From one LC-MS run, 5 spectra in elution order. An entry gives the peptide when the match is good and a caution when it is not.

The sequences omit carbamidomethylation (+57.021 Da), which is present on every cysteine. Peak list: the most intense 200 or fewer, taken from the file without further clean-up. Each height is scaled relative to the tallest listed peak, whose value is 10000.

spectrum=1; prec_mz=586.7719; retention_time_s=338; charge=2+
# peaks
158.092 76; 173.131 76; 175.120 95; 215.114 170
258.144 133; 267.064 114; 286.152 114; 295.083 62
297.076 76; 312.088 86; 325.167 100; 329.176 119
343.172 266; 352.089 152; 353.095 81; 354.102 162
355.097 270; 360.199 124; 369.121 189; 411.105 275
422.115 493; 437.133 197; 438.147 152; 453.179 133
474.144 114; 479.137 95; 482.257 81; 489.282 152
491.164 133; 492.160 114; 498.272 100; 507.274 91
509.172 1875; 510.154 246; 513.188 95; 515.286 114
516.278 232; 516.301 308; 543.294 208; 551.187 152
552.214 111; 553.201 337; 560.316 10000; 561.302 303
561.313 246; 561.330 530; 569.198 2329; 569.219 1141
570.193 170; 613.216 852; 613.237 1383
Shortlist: not identified
Measured neutral mass: 1171.529 Da

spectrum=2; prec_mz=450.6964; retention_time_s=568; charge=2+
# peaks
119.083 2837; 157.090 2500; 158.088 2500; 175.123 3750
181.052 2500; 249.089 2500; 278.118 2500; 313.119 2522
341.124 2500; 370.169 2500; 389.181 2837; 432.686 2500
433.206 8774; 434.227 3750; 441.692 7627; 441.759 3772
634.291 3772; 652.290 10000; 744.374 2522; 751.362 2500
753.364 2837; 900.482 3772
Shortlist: unassigned
Measured neutral mass: 899.378 Da

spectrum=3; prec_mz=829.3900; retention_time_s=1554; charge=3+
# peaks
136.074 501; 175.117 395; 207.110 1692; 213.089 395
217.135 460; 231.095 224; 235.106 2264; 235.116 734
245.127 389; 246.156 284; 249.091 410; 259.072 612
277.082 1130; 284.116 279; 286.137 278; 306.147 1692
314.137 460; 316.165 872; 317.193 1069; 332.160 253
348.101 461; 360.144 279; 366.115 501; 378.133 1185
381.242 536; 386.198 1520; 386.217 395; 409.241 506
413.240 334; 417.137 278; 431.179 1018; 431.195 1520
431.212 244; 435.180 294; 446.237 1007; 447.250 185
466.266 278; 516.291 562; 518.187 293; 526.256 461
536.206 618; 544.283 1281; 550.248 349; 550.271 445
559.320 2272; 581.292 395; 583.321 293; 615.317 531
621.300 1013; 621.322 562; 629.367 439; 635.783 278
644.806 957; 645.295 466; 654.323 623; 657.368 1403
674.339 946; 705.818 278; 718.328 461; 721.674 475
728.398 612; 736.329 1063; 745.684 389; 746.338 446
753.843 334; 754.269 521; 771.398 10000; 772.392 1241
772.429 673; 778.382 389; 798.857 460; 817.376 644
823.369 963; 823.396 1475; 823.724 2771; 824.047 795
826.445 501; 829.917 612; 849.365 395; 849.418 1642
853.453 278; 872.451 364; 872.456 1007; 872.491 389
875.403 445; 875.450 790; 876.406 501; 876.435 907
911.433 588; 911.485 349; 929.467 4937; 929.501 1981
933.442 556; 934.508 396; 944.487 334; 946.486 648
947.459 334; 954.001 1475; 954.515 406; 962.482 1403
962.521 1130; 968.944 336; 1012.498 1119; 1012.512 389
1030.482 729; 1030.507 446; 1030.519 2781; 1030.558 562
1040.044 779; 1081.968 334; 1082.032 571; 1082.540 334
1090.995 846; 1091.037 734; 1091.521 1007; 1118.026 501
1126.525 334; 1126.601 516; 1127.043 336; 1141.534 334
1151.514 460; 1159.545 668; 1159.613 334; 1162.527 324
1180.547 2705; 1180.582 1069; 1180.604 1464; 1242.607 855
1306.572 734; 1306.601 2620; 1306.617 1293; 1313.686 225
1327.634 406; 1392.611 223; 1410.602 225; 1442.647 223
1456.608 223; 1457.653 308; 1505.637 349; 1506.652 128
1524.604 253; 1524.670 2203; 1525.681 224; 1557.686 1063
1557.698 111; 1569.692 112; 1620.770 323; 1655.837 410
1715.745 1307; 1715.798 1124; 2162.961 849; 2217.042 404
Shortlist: unassigned
Measured neutral mass: 2485.148 Da

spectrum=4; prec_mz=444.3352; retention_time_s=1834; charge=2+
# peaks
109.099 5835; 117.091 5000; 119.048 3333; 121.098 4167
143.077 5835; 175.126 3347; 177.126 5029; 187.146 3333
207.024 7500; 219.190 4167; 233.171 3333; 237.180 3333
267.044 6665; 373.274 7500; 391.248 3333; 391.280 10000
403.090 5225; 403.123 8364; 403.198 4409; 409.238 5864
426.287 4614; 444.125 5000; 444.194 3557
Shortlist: none found
Measured neutral mass: 886.656 Da

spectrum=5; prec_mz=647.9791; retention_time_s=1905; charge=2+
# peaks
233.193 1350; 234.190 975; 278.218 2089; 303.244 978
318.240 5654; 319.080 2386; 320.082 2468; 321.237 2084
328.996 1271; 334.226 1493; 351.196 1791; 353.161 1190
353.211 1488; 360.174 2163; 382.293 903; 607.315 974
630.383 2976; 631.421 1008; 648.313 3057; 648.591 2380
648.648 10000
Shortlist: none found
Measured neutral mass: 1293.944 Da

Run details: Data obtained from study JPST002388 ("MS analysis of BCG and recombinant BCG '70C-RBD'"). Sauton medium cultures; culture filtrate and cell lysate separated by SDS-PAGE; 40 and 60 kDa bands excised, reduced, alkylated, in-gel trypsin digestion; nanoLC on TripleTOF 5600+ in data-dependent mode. Experimental condition: organism: Mycobacterium bovis BCG; medium: Sauton medium; extract: SDS-PAGE gel band, in-gel trypsin digest. Enzymatic digestion was performed using trypsin. Source instrument: TripleTOF 5600.